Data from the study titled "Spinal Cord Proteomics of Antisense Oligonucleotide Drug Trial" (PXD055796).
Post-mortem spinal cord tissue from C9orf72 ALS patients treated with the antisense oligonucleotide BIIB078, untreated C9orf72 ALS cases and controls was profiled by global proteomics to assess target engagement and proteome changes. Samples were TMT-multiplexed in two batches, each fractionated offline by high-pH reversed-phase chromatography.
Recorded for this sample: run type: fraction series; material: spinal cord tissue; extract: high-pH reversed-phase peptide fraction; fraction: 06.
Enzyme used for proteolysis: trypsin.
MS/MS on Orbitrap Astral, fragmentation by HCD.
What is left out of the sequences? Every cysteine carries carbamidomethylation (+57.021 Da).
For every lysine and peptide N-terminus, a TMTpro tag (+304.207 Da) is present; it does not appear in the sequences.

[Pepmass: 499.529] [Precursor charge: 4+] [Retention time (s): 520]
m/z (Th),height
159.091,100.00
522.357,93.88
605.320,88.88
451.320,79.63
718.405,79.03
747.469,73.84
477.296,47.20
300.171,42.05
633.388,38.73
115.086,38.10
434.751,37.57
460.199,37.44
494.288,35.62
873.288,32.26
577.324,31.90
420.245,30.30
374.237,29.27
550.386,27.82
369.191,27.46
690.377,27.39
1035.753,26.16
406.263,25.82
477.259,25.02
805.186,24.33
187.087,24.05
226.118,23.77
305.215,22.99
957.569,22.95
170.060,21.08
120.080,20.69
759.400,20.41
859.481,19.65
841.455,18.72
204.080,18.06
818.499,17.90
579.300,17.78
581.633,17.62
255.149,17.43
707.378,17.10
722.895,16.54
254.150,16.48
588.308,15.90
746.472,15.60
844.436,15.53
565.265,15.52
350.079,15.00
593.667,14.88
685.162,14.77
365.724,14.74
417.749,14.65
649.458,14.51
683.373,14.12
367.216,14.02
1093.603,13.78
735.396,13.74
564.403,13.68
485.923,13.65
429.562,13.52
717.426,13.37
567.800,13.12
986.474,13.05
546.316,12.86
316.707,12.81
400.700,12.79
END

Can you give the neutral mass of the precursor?
1994.087 Da, where the mass equals 4 times (m/z − 1.00728).

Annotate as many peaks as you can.
451.320 -> y1, 522.357 -> y2, 747.469 -> y4, 374.237 -> y4(2+), 818.499 -> y5, 546.316 -> y7(2+), 420.245 -> b1, 477.259 -> b2, 605.320 -> b3, 718.405 -> b4, 633.388 -> y3-NH3, 365.724 -> y4-NH3(2+), 577.324 -> a3, 226.118 -> int(PQ), 300.171 -> int(LW), 460.199 -> int(WLC), 159.091 -> immonium W, 305.215 -> cleaved tag

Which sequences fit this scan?
DGQLWLCAPQAK
Est. probability: 0.99

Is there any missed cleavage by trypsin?
Count: 0.

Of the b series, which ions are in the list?
b1, b2, b3 and b4.

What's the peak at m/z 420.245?
The ion b1 gives the peak at m/z 420.245; it corresponds to the first residue (D), charge 1+.

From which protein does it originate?
Ubiquitin carboxyl-terminal hydrolase 9X (USP9X, Q93008), residues 667 to 678 (other genes whose proteins hold it: 1).